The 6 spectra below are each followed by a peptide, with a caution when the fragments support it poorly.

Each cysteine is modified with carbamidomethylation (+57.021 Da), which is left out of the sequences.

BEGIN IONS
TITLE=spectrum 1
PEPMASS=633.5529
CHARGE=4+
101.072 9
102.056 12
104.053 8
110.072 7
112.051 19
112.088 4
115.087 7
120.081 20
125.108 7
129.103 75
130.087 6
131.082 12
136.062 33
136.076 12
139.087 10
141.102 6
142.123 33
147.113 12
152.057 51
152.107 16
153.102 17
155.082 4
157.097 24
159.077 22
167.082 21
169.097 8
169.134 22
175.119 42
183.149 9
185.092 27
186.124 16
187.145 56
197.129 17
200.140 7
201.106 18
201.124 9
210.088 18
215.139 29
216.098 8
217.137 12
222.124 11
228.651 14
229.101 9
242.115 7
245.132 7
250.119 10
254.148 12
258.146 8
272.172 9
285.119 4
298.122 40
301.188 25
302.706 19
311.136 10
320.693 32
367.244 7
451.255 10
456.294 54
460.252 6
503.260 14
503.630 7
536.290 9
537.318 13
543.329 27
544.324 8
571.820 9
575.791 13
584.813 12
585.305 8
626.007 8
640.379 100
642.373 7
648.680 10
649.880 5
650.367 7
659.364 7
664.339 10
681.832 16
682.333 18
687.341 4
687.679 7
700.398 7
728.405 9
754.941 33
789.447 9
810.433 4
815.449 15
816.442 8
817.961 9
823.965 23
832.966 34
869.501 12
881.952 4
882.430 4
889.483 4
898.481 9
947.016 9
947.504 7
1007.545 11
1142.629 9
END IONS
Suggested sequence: LTGTS[Phospho]PMSS[Phospho]PIRPGYGKPSPLAR as its M+1 isotope
Certainty: medium
Not ruled out: LTGT[Phospho]SPMSS[Phospho]PIRPGYGKPSPLAR as its M+1 isotope (very low)
Localization is not certain.
Protein match: Glucan synthesis regulatory protein (cot-2, P38678)
Peak identities for the leading candidate: 104.053 Imm-M, 112.088 Imm-R-NH3, 136.076 Imm-Y, 175.119 y1, 187.145 a2, 197.129 b2-H2O, 215.139 b2, 228.651 y4++, 254.148 b3-H2O, 320.693 y6++, 367.244 internal PIR, 456.294 y4, 503.260 internal PGYGK, 503.630 y14+++, 543.329 y5, 571.820 y11++, 640.379 y6, 649.880 y12++, 664.339 y18+++, 754.941 y14++, 789.447 y15-H3PO4++, 832.966 y16-H3PO4++, 881.952 y16++, 898.481 y17-H3PO4++, 947.016 y18-H3PO4++, 1142.629 y11

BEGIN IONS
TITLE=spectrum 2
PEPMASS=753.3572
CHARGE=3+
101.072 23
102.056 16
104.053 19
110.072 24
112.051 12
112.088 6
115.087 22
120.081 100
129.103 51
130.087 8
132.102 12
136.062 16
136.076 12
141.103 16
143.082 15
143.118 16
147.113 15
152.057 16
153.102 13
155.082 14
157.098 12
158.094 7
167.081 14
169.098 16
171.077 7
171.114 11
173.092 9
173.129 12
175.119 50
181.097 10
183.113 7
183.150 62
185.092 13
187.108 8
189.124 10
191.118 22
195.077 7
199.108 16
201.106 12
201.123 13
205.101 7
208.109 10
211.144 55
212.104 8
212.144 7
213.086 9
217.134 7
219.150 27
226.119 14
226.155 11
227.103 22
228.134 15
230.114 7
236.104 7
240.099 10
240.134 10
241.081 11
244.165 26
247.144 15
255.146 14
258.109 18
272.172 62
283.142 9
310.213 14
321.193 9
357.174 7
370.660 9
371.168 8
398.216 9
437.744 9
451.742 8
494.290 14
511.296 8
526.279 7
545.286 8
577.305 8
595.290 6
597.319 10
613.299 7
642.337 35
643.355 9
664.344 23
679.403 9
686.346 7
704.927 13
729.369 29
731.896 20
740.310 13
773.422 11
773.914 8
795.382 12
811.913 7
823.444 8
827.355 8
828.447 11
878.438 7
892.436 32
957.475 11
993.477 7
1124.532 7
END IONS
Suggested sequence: AAGGSTSVLETVQEVSPFGS[Phospho]PR as its M+2 isotope
Certainty: fairly high
Not ruled out: none close
Modifications: phosphorylation on S20 | Elemental formula: C93H151N26O37P | Intensity explained: 29% | Bond coverage: 5 of 21 | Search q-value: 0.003 | Protein match: Phospholipid metabolism enzyme regulator (NCU08961, V5IMV5)
Peak identities: 101.072 Imm-Q, 102.056 Imm-E, 112.088 Imm-R-NH3, 115.087 a2, 120.081 Imm-F, 143.082 b2, 158.094 y1-NH3, 175.119 y1, 255.146 y2-NH3, 272.172 y2, 357.174 internal VQE, 370.660 y6++, 398.216 y4-H3PO4, 545.286 y5-H3PO4, 613.299 b8-H2O, 642.337 y6-H3PO4, 729.369 y7-H3PO4, 740.310 y6, 827.355 y7, 957.475 y9-H3PO4

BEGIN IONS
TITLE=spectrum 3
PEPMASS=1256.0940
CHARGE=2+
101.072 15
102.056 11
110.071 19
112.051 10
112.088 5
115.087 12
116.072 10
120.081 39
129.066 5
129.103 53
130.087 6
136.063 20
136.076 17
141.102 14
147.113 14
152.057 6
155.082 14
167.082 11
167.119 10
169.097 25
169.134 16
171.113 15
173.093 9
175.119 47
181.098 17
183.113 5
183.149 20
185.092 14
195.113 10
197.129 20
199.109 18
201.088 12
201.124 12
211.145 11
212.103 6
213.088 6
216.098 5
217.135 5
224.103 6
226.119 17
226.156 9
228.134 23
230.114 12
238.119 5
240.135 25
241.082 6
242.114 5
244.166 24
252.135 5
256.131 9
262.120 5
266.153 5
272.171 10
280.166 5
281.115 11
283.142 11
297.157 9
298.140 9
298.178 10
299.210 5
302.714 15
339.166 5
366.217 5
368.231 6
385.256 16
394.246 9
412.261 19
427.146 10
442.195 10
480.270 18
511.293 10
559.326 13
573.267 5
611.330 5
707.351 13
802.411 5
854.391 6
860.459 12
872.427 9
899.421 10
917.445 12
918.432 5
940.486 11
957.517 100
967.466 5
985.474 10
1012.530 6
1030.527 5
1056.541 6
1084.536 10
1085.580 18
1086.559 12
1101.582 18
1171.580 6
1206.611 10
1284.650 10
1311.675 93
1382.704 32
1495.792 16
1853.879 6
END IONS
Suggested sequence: KTVT[Phospho]FNEDLAPEQPPSGSFPIR as its M+1 isotope
Certainty: low
Not ruled out: KT[Phospho]VTFNEDLAPEQPPSGSFPIR as its M+1 isotope (low)
Localization is not certain.
Protein match: Transcription factor Rba50 (NCU06859, Q7S0F6)
Peak identities for the leading candidate: 101.072 Imm-Q, 102.056 Imm-E, 112.088 Imm-R-NH3, 120.081 Imm-F, 175.119 y1, 224.103 internal PSG-H2O, 242.114 internal PSG, 298.140 internal APE, 339.166 internal PPSG, 368.231 y3-NH3, 385.256 y3, 412.261 b4-H3PO4, 559.326 b5-H3PO4, 573.267 internal PPSGSF, 802.411 b7-H3PO4, 860.459 y8, 917.445 b8-H3PO4, 940.486 y9-NH3, 957.517 y9, 1030.527 b9-H3PO4, 1085.580 y10, 1206.611 precursor-H3PO4++, 1311.675 y12, 1382.704 y13, 1495.792 y14, 1853.879 y17

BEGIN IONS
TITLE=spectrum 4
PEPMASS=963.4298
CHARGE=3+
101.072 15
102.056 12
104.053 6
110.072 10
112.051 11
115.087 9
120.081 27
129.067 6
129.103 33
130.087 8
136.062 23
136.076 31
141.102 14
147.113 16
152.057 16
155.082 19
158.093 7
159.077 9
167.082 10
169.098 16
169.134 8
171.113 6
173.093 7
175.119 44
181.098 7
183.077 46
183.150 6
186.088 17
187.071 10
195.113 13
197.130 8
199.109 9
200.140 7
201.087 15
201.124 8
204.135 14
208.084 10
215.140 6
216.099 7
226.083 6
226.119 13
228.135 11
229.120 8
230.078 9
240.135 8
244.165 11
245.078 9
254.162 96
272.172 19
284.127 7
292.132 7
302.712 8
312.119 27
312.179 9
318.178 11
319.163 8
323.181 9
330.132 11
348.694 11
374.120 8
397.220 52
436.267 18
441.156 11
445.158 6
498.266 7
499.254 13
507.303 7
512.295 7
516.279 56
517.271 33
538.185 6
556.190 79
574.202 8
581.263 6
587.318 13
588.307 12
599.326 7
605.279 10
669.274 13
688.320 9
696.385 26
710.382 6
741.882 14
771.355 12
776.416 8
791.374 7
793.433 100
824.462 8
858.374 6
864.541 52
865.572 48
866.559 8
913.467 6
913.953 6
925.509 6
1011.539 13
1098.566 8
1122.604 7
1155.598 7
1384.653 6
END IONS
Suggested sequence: RPS[Phospho]IAT[Phospho]TSSSQNLDNGSFAPPSSIHR as its M+1 isotope
Certainty: low
Not ruled out: RPS[Phospho]IATTSS[Phospho]SQNLDNGSFAPPSSIHR as its M+1 isotope (very low); RPS[Phospho]IATTS[Phospho]SSQNLDNGSFAPPSSIHR as its M+1 isotope (very low); RPS[Phospho]IATT[Phospho]SSSQNLDNGSFAPPSSIHR as its M+1 isotope (very low)
Localization is not certain.
Protein match: M protein, serotype 2.1 (NCU08962, Q7S7F2)
Peak identities for the leading candidate: 101.072 Imm-Q, 110.072 Imm-H, 120.081 Imm-F, 158.093 y1-NH3, 175.119 y1, 254.162 b2, 292.132 internal GSF, 312.179 y2, 323.181 b3-H3PO4, 348.694 y6++, 397.220 y7++, 436.267 b4-H3PO4, 507.303 b5-H3PO4, 512.295 y4, 599.326 y5, 605.279 b5, 688.320 b6-H3PO4, 696.385 y6, 793.433 y7, 913.953 y17++, 1011.539 y9, 1098.566 y10, 1155.598 y11, 1384.653 y13

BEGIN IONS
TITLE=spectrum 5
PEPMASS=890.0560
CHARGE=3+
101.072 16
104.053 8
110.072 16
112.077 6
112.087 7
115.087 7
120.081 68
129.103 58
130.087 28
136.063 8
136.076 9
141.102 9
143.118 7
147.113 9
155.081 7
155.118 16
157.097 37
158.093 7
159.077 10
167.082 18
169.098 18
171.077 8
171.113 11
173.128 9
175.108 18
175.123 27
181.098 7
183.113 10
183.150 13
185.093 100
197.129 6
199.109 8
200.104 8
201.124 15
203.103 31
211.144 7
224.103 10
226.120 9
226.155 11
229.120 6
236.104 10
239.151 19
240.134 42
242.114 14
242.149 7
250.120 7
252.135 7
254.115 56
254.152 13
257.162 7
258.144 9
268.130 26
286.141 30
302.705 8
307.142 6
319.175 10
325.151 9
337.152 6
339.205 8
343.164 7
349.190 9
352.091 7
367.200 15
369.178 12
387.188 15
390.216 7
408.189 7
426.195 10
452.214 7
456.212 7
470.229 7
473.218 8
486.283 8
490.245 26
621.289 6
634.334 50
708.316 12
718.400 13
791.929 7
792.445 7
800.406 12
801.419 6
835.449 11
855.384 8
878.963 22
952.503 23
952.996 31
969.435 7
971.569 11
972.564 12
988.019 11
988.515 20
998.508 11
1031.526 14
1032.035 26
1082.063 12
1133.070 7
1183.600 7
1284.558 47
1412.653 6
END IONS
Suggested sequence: S[Phospho]PSIASDMSGLQKPSMNFSMPMSR as its M+2 isotope
Certainty: low
Not ruled out: SPS[Phospho]IASDMSGLQKPSMNFSMPMSR as its M+2 isotope (very low); SPSIAS[Phospho]DMSGLQKPSMNFSMPMSR as its M+2 isotope (very low); SPSIASDMS[Phospho]GLQKPSMNFSMPMSR as its M+2 isotope (very low)
Localization is not certain.
Protein match: Cell cycle inhibitor Nif1 (NCU08606, V5IRB8)
Peak identities for the leading candidate: 101.072 Imm-Q, 104.053 Imm-M, 112.087 Imm-R-NH3, 120.081 Imm-F, 158.093 y1-NH3, 167.082 b2-H3PO4, 254.115 b3-H3PO4, 352.091 b3, 367.200 b4-H3PO4, 473.218 y4-NH3, 490.245 y4, 621.289 y5, 708.316 y6, 855.384 y7, 969.435 y8, 1284.558 y11, 1412.653 y12

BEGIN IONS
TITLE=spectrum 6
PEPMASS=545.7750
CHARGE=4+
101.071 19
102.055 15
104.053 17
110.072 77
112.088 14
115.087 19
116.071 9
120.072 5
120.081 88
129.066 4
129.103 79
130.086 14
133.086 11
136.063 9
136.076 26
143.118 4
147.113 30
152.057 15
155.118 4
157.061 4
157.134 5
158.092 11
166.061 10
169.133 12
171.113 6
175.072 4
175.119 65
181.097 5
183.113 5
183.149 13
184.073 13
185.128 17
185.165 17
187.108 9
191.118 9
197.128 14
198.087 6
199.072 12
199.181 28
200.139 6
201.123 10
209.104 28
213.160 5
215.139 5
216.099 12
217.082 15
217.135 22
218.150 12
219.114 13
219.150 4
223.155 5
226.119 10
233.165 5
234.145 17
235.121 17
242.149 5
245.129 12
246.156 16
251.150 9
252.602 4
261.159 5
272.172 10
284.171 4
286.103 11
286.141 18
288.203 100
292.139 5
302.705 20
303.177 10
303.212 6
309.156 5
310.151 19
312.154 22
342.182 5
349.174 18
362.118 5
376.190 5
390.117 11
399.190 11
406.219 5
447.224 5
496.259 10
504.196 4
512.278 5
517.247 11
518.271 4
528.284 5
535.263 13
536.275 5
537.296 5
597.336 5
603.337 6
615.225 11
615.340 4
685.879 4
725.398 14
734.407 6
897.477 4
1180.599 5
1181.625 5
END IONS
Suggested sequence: AHT[Phospho]PQPPFVARPPSVNDIR as its M+1 isotope
Certainty: low
Not ruled out: AHTPQPPFVARPPS[Phospho]VNDIR as its M+1 isotope (very low)
Localization is not certain.
Peak identities for the leading candidate: 101.071 Imm-Q, 110.072 Imm-H, 112.088 Imm-R-NH3, 120.081 Imm-F, 158.092 y1-NH3, 175.119 y1, 209.104 b2, 288.203 y2, 292.139 b3-H3PO4, 342.182 internal PPF, 362.118 a3, 390.117 b3, 517.247 b5-H3PO4, 597.336 y16+++, 603.337 y11-H2O++, 615.225 b5, 685.879 y12++, 725.398 y13-H2O++, 734.407 y13++, 897.477 y8

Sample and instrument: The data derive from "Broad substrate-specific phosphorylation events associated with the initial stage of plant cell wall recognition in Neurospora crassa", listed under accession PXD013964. Organism: Neurospora crassa. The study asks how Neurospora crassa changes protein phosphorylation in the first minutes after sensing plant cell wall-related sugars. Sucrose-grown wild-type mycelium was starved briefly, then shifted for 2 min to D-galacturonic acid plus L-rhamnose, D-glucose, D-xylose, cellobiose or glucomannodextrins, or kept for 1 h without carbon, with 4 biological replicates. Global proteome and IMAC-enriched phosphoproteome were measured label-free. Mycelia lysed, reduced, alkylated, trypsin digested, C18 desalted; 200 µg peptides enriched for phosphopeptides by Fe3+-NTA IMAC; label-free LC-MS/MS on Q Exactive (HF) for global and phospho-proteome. Protein cleavage by trypsin.